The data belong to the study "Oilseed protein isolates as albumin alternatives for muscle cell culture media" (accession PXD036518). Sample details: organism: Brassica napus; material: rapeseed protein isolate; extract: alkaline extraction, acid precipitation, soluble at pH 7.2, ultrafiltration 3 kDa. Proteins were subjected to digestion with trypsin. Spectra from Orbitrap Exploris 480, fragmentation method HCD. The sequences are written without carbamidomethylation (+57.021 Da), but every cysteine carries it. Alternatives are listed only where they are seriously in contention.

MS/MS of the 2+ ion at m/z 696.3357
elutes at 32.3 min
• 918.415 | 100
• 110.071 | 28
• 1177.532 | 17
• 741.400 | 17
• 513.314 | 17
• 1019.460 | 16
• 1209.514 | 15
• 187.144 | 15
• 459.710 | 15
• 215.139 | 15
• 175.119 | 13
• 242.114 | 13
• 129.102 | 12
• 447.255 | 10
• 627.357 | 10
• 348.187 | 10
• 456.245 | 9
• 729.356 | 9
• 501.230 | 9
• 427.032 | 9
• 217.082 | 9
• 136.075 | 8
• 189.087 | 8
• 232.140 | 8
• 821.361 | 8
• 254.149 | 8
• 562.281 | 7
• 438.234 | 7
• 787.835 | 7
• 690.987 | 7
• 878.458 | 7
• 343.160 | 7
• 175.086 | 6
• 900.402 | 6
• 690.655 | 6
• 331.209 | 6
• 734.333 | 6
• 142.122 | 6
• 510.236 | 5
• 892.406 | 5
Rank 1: LTGTTPSGDDVGSGK
Confidence: confident, 99%
Mods: none; Chemical formula: C56H94N16O25; Calculated mass: 1390.6576 Da; Explained intensity: 58%; Bonds covered: 8 of 14; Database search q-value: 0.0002; Observed mass: 1390.657 Da; Residues the ladder does not order: L1-T2, G3-T4, G8-D9, G12-K15
Labelled peaks: 918.415 y10, 1177.532 y13, 1019.460 y11, 187.144 a2, 459.710 y10 2+, 215.139 b2, 242.114 int. PSG, 129.102 y1-H2O, 447.255 y5, 348.187 y4, 456.245 b5-H2O, 501.230 y11-H2O 2+, 821.361 y9, 254.149 b3-H2O, 562.281 y6, 343.160 int. TPSG, 900.402 y10-H2O, 734.333 y8, 510.236 y11 2+